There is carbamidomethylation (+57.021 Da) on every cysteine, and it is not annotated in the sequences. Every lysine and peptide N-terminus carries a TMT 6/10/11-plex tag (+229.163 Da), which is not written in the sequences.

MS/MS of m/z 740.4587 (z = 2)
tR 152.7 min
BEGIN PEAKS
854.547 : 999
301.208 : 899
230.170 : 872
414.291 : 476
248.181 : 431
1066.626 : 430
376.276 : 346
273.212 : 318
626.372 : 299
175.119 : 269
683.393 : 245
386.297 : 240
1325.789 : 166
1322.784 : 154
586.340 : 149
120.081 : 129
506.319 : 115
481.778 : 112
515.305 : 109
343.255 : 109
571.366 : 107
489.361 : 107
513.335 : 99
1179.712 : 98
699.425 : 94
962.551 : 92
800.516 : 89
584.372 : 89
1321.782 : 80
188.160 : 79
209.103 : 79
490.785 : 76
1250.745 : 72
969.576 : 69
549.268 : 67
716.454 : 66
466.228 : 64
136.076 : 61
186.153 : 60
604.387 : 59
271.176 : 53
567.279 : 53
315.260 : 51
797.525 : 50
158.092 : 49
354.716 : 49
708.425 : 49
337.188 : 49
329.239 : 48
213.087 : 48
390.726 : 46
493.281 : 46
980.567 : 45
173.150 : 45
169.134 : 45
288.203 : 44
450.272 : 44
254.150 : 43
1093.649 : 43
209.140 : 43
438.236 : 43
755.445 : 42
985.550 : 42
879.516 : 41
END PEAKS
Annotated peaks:
ion	m/z
y1-NH3	158.092
y1	175.119
internal PD	213.087
whole tag	230.170
internal GPV	254.150
y2-NH3	271.176
a1	273.212
y2	288.203
b1	301.208
a2	386.297
b2	414.291
internal PDGPV	466.228
internal PDGPVT	567.279
y5-NH3	584.372
b4	626.372
b5	683.393
y7	797.525
y8	854.547
b7	879.516
b8-H2O	962.551
y9	969.576
b8	980.567
y10	1066.626
b9	1093.649
y11	1179.712
Possible identities:
1. ALPDGPVTIVIR (confidence 99%)
PTMs: only the fixed ones
Bonds covered: 10 of 11
From protein: Pro-interleukin-16 (IL16, Q14005)
Protein positions: 1306-1317
Protein's organism: Homo sapiens
Neutral mass: 1478.903 Da
Order not fixed by the main ion series: P6-V7

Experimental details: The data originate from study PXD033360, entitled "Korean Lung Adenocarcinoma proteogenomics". The analysed material came from Homo sapiens. Proteins were subjected to digestion with trypsin. Instrument: Q Exactive, HCD.